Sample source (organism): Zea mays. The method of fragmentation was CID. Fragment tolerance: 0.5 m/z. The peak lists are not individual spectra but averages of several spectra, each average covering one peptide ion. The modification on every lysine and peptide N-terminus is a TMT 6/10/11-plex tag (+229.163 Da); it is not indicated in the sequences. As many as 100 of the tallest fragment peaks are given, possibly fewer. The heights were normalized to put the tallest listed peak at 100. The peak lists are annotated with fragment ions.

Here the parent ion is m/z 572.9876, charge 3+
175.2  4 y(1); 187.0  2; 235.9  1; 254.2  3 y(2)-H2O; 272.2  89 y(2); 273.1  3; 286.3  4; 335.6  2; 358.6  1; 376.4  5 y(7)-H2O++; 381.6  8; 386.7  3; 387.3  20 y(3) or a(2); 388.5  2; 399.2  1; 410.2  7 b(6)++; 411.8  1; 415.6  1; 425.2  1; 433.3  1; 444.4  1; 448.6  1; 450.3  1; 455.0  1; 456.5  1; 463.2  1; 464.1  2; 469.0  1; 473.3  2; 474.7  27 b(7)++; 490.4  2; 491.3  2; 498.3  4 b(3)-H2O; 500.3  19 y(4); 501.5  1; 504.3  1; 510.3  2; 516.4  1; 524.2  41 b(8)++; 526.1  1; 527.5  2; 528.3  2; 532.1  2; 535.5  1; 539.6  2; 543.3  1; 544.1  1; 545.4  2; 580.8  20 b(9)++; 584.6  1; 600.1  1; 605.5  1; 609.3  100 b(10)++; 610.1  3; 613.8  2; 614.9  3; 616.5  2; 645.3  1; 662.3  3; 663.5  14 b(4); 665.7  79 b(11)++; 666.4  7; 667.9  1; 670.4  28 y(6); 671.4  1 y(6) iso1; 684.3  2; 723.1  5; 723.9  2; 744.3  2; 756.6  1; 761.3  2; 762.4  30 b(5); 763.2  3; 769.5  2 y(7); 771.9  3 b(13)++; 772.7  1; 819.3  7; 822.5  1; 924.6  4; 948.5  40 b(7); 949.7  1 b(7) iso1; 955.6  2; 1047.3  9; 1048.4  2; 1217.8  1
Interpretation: ANTFVGEVLGLDPR
Confidence: almost certain
Calculated monoisotopic mass: 1715.9409 Da
Bonds covered: 10 of 13